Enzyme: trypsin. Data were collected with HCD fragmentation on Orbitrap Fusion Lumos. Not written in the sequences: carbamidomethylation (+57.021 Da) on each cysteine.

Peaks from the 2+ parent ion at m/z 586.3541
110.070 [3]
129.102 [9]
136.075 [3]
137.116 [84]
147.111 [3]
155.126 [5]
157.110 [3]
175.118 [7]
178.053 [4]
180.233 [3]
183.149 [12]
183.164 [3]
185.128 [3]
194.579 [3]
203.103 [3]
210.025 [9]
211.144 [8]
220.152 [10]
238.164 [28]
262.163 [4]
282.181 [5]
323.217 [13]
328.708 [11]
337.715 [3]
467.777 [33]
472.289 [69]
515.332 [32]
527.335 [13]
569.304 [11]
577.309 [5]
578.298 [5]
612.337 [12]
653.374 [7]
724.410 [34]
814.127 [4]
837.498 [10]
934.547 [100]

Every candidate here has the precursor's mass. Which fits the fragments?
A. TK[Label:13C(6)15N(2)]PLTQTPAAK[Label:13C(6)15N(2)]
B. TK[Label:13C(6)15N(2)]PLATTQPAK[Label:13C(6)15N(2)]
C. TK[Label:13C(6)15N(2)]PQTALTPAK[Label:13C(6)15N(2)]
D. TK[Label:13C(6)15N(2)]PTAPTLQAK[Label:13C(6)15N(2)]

Answer: B
Matched ions (b and y): 6 for A, 8 for B, 6 for C and 5 for D.

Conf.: firm
Interpreted peaks: 137.116: y_1-H2O, 155.126: y_1, 183.149: internal-PL-CO, 185.128: internal-LA, 203.103: internal-TT, 211.144: internal-PL, 220.152: b_2-H2O, 238.164: b_2, 282.181: internal-PLA, 323.217: y_3, 467.777: y_9^2, 612.337: internal-PLATTQ, 653.374: y_6, 724.410: y_7, 837.498: y_8, 934.547: y_9